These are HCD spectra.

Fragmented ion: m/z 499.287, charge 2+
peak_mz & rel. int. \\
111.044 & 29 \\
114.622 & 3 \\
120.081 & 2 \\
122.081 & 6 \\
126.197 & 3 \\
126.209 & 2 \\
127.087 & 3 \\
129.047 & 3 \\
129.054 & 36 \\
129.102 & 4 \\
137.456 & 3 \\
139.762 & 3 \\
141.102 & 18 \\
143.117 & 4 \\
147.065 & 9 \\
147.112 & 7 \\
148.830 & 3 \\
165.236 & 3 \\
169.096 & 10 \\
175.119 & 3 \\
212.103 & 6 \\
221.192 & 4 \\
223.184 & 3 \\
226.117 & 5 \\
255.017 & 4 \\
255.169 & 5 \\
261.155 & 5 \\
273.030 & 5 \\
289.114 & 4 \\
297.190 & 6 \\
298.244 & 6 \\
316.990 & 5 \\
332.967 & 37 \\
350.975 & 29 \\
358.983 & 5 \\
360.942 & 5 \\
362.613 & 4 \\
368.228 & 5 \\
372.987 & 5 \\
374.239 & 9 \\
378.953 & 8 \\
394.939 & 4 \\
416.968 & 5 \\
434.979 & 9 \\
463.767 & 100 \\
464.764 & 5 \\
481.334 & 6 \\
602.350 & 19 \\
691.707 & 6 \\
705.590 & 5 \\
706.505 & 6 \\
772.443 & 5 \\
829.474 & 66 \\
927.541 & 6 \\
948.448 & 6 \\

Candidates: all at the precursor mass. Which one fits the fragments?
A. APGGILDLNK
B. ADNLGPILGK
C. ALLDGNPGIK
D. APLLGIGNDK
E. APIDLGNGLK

A.

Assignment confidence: 0.99
Peak annotations: 147.112 is y1, 261.155 is y2, 374.239 is y3, 602.350 is y5, 829.474 is y8, 463.767 is y9^2, 169.096 is b2, 226.117 is b3, 129.102 is y1-H2O, 141.102 is a2, 212.103 is internal-PGG